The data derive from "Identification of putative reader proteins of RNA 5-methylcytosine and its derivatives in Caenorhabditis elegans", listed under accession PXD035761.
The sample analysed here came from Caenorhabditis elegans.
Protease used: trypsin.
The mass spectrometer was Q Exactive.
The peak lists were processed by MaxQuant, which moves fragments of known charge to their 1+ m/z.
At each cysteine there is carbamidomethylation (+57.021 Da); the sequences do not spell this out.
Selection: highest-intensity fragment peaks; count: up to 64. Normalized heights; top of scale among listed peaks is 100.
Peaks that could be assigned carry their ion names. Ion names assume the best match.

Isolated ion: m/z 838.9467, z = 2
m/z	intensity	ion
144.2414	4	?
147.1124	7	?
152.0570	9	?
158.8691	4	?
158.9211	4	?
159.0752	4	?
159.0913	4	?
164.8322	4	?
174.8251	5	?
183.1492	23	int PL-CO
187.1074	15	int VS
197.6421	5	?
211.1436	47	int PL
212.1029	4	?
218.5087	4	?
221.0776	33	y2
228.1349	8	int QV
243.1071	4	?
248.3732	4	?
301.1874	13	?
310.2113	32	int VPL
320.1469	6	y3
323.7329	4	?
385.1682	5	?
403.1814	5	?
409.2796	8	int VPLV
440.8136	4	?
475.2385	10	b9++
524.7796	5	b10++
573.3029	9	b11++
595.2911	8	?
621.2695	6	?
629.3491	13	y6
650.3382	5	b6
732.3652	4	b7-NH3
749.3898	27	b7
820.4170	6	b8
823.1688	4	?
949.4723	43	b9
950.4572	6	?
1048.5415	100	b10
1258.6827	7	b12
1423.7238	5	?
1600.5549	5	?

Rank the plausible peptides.
GHVIDQVAEVPLVVSD (99%)

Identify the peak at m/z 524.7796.
You are looking at b10++ at m/z 524.7796, which corresponds to the first 10 residues (GHVIDQVAEV), charge 2+.

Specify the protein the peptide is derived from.
Large ribosomal subunit protein uL4 (rpl-4, O02056), residues 140 to 155.

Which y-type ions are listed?
y2, y3 and y6.